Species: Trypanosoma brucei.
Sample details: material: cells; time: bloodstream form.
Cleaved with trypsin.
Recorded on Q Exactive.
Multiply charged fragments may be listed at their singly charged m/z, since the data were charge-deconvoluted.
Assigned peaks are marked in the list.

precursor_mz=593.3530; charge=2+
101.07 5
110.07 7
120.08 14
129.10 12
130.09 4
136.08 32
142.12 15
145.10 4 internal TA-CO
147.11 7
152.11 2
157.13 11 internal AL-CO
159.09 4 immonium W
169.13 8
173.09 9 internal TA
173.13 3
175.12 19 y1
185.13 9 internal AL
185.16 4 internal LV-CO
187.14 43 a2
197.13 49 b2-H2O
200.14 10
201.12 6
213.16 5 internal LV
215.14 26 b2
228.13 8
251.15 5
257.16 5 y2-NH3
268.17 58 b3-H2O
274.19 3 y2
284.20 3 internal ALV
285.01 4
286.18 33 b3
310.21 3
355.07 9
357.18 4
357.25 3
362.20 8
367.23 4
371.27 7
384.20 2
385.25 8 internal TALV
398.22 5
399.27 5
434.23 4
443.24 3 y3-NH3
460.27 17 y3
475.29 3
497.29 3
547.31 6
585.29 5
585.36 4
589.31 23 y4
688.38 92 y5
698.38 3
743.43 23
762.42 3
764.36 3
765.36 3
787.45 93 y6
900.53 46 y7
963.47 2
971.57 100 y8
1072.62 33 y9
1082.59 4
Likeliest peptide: ITALVVEWVR
Probability: 99%
Modifications: none
Molecular formula: C56H92N14O14
Calculated monoisotopic mass: 1184.6917 Da
Precursor mass error: -0.2 ppm
Explained intensity: 73%
Cleavages seen: 9 of 9
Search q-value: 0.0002
Protein's organism: Trypanosoma brucei
Precursor neutral mass: 1184.691 Da
Residues the ladder does not order: none